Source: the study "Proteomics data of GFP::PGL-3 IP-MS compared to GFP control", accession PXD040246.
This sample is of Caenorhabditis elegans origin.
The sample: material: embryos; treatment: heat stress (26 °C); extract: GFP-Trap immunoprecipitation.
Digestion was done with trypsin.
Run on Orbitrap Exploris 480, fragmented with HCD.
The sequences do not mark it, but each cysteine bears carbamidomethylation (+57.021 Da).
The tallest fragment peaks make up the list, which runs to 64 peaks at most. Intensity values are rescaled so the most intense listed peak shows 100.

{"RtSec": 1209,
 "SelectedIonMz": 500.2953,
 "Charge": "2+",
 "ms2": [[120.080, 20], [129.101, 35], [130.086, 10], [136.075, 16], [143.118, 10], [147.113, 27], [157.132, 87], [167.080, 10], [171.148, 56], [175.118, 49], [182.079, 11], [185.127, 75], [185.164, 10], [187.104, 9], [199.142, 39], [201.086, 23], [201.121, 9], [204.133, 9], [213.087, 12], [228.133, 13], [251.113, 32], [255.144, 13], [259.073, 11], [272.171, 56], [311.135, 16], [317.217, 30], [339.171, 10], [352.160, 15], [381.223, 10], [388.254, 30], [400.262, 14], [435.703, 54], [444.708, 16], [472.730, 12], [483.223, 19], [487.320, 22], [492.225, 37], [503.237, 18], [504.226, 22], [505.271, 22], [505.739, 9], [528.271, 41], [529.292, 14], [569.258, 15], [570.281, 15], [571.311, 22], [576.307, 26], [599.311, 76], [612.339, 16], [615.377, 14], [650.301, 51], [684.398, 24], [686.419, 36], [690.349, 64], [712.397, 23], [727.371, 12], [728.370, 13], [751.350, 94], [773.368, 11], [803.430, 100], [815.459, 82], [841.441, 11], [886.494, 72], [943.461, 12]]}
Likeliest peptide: IAEAQVAAVK
Chance of being right: 99%
Monoisotopic mass: 998.5760 Da; Precursor error: +0.0 ppm; Share of listed intensity explained: 29%; Bonds covered: 8 of 9; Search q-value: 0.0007; From protein: CNDH2_C domain-containing protein (C17H11.2, P91063); Species: Caenorhabditis elegans; Order not fixed by the main ion series: A8-V9
Peak annotations:
y1: 147.113
y3: 317.217
y4: 388.254
y5: 487.320
y6: 615.377
y7: 686.419
y8: 815.459
y9: 886.494
b2: 185.127
b6: 612.339
y1-18: 129.101
y1-17: 130.086
a2: 157.132